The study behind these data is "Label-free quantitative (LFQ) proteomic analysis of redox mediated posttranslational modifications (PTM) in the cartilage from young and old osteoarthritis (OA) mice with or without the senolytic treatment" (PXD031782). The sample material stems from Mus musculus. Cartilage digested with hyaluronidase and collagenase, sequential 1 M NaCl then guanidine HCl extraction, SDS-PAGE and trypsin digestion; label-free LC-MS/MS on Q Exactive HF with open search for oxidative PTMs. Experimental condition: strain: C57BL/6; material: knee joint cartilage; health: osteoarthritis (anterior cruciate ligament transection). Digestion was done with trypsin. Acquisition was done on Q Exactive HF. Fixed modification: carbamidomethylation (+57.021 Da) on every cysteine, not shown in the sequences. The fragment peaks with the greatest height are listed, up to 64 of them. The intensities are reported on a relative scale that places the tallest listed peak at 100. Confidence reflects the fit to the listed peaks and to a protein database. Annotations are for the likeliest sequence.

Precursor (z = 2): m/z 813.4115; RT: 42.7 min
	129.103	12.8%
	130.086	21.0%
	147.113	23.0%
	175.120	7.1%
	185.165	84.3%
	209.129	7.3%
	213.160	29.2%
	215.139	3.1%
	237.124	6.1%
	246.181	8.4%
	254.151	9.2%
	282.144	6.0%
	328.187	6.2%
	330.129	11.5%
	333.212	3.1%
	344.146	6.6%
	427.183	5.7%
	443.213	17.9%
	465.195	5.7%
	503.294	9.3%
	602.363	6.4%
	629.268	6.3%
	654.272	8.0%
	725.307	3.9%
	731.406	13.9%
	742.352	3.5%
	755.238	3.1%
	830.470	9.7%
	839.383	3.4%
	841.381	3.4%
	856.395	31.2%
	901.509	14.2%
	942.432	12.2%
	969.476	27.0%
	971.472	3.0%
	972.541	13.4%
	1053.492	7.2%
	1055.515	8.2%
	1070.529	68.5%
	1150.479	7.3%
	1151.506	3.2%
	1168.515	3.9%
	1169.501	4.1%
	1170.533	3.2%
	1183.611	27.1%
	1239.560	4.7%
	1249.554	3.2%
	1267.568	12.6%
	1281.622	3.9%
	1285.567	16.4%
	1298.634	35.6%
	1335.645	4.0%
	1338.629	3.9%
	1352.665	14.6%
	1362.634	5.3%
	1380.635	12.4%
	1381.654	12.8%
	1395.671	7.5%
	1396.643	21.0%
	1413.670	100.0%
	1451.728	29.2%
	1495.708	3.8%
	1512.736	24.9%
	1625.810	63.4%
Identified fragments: none made
Possible sequences: no reliable match